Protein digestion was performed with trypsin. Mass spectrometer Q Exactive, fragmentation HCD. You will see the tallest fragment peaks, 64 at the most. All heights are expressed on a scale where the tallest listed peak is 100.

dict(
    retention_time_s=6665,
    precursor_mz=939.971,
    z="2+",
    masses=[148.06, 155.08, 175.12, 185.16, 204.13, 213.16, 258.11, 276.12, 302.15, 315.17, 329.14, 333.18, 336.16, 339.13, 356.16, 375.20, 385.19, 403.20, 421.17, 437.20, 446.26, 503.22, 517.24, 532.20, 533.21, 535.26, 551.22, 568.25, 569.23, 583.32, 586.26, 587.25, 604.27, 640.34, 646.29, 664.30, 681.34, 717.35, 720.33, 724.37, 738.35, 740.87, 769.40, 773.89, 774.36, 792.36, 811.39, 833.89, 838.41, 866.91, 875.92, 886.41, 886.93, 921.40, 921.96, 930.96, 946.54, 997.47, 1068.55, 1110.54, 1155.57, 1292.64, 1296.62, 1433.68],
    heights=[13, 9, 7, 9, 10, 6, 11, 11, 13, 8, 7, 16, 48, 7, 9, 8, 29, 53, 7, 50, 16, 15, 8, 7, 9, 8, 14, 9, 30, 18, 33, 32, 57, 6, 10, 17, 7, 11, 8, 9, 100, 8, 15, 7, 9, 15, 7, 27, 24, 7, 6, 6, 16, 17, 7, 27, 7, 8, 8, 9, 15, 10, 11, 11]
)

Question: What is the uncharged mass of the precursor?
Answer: The m/z less the proton mass (1.00728), all multiplied by 2, is 1877.927 Da.

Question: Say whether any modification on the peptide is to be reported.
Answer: No modification to report.

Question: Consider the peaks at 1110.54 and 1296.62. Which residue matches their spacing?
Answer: It works out to 186.08, which fits tryptophan (W) (residue mass 186.08).

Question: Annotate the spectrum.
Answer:
a2+	185.16
y2+	204.13
b2+	213.16
y3-H2O+	315.17
y3+	333.18
y4+	446.26
y5+	583.32
b13++	717.35
b7+	724.37
y13++	740.87
y6+	769.40
b14++	773.89
b8+	811.39
y15++	833.89
b15++	838.41
b16++	866.91
parent-H2O++	930.96
b10+	997.47
y9+	1068.55
b11+	1110.54
y10+	1155.57
y11+	1292.64
b12+	1296.62
b13+	1433.68

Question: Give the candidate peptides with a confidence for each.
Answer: LVGESTHSGEIWHLEGK
Estimated confidence: 99%